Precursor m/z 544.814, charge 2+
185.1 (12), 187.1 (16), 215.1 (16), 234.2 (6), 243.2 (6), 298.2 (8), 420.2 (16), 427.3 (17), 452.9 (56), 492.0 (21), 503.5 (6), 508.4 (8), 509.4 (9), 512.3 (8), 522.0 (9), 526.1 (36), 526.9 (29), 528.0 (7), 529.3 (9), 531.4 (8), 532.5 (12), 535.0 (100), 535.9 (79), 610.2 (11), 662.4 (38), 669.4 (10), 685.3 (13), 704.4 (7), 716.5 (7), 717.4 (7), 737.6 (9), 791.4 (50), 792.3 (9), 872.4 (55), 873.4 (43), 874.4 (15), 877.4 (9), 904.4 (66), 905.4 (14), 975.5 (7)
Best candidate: LALELESVSK
Chance of being right: 0.99
PTMs: none | Monoisotopic mass: 1087.6125 Da | Backbone bonds with an ion: 6 of 9 | Protein match: Myosin heavy chain, non-muscle (CGI_10008717, K1QXX7) | Residues: 1049-1058 | Taxon: Magallana gigas | Measured neutral mass: 1087.613 Da | Residues whose order the peaks leave open: L5-E6, S7-V8, S9-K10
Peak identities:
185.1: b(2)
234.2: y(2)
298.2: b(3)
420.2: y(4)
427.3: b(4)
452.9: y(8)^2
512.3: a(5)
531.4: y(5)-H2O
662.4: y(6)
669.4: b(6)
791.4: y(7)
792.3: y(7) isotope
904.4: y(8)
905.4: y(8) isotope
975.5: y(9)

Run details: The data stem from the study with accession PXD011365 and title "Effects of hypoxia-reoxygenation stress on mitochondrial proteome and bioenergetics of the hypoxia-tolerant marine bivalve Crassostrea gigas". Derived from Magallana gigas. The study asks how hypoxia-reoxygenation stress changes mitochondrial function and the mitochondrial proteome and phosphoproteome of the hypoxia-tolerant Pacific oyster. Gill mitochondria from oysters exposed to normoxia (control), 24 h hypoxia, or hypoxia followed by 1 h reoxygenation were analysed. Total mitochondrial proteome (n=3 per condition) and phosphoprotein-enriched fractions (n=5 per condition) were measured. Sample conditions: material: gill mitochondria; extract: phosphoprotein-enriched mitochondrial proteins. Proteolysis: trypsin. Low-resolution MS/MS; allow 0.5 m/z on fragment masses.